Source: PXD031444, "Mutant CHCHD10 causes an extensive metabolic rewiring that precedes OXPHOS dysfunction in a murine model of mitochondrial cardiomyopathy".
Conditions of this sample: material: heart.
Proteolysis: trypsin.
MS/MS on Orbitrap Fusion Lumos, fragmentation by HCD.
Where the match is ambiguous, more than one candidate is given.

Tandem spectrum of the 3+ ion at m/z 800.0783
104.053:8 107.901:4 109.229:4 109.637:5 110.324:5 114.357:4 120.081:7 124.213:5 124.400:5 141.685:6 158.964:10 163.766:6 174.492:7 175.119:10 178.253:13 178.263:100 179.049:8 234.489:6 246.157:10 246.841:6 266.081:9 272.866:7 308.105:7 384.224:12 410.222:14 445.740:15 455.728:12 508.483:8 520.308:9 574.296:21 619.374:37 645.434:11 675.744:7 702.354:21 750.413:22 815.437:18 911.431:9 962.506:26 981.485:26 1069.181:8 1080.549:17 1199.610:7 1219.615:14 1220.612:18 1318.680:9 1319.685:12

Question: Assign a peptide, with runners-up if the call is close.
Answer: [TMTpro]-NTVMC[Carbamidomethyl]AVVEQFLQAEQAR
Probability correct: 99%
Runners-up: none

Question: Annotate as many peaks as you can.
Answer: b3 = 619.374; b6 = 981.485; y8 = 962.506; b4 = 750.413; y6 = 702.354; y5 = 574.296; y7 = 815.437; y10 iso1 = 1220.612; b7 = 1080.549; y10 = 1219.615; y11 iso1 = 1319.685; y2 = 246.157; y1 = 175.119; b2 = 520.308; y11 = 1318.680; immonium M = 104.053; precursor^2 = 1199.610; immonium F = 120.081